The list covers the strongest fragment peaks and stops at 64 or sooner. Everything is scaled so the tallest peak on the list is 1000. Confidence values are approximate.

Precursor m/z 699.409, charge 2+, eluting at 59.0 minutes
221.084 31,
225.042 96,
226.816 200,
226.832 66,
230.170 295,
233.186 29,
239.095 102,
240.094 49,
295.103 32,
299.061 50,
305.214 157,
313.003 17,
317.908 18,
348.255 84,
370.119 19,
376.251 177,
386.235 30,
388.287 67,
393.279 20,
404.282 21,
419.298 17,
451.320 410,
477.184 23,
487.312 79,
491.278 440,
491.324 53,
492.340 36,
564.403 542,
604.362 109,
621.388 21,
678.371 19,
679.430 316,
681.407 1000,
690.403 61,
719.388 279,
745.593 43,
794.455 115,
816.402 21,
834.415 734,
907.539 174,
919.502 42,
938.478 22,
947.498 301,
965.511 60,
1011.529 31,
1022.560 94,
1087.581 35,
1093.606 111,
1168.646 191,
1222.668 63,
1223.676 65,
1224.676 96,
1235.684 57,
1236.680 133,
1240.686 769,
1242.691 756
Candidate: (+304.21)-ADLDDIK(+304.21) [0.50] / (+304.21)-ADIDDLK(+304.21) [0.50]
Leucine and isoleucine cannot be told apart here.
Observed mass: 1396.803 Da
Ion assignments, assuming the first: cleaved tag = 305.214 | a1 = 348.255 | b1 = 376.251 | y1 = 451.320 | b2 = 491.278 | y2 = 564.403 | b3 = 604.362 | y3 = 679.430 | p-H2O++ = 690.403 | b4 = 719.388 | y4 = 794.455 | b5-H2O = 816.402 | b5 = 834.415 | y5 = 907.539 | a6 = 919.502 | b6 = 947.498 | y6 = 1022.560

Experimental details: Protease used: trypsin. MS/MS acquired on Orbitrap Fusion Lumos.